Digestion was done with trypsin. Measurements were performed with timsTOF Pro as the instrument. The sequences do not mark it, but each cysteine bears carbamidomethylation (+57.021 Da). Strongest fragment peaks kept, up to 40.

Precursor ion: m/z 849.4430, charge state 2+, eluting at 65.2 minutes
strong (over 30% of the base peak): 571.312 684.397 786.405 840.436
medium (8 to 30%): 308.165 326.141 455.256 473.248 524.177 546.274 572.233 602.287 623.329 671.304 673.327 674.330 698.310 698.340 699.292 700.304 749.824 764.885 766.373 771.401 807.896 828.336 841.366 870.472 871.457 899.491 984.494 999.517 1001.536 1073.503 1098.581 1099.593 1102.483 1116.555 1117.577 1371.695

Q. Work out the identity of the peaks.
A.
| m/z | ion |
|---|---|
| 455.26 | b5 |
| 473.25 | y4 |
| 602.29 | y5 |
| 673.33 | y6 |
| 698.34 | b7 |
| 786.41 | y7 |
| 840.44 | p-H2O²⁺ |
| 899.49 | y8 |
| 1371.70 | y12 |

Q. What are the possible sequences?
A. IGGVQQDTILAEGLHF, 99%